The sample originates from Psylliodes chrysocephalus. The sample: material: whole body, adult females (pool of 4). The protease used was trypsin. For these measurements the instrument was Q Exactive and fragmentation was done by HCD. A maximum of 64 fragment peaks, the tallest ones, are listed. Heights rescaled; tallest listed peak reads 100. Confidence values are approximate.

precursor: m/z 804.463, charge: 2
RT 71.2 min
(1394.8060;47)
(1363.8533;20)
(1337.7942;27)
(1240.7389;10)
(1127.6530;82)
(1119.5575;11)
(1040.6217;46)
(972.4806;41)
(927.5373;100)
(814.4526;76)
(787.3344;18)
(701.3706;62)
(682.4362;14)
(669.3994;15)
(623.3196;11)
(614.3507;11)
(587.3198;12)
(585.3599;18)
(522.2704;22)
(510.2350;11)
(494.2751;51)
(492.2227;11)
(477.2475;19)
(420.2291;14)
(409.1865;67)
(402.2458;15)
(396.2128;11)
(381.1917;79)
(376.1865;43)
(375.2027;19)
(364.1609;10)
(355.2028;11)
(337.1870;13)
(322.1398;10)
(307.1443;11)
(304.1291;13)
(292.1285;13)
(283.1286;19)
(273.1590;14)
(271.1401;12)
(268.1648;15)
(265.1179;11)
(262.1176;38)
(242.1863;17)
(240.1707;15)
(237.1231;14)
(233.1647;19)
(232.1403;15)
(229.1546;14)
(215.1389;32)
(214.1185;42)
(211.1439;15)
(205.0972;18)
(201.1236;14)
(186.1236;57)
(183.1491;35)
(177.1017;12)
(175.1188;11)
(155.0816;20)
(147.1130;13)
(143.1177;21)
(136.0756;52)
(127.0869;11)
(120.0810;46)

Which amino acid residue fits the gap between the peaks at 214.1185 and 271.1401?
Here the gap is 57.0216, a match for glycine (G) with its residue mass of 57.0215.

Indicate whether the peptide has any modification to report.
None.

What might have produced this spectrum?
NVGPISILINNAGLGR (high, 99%)

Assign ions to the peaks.
y1 = 175.1188, a2 = 186.1236, b2 = 214.1185, y2 = 232.1403, int. GPI = 268.1648, b3 = 271.1401, y4 = 402.2458, y6 = 587.3198, y13++ = 669.3994, y7 = 701.3706, y8 = 814.4526, y9 = 927.5373, y10 = 1040.6217, y11 = 1127.6530, y12 = 1240.7389, y13 = 1337.7942, y14 = 1394.8060